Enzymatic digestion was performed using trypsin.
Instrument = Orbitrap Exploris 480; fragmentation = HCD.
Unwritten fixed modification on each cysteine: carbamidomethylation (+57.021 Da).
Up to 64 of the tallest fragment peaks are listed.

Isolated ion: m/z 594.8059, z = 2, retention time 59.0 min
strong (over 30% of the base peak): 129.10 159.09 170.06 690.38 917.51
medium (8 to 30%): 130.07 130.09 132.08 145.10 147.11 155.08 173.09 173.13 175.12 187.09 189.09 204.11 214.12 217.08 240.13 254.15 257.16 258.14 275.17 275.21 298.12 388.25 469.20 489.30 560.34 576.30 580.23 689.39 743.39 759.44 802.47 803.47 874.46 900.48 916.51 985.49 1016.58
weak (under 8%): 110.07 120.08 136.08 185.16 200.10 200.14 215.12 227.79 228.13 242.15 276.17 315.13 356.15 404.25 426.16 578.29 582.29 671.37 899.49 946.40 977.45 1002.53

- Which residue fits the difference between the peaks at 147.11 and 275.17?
  Gap: 128.06 | Match: glutamine (Q) | Residue mass: 128.06

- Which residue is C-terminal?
  Lysine, i.e. K.

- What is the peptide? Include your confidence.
  WQDAQATLQK 0.99

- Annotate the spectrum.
  147.11 → y1
275.17 → y2
388.25 → y3
489.30 → y4
560.34 → y5
759.44 → y7
874.46 → y8
1002.53 → y9
129.10 → y1-H2O
130.09 → y1-NH3
257.16 → y2-H2O
258.14 → y2-NH3
671.37 → y6-NH3
985.49 → y9-NH3
298.12 → b2-NH3
315.13 → int. QDA
159.09 → immonium W
Likely co-fragmented peptide: ATVNLLGDEKK, 2+, precursor 594.33. Ions: b2 173.09, y2 275.21, y3 404.25, y5 576.30, y6 689.39, y7 802.47, y8 916.51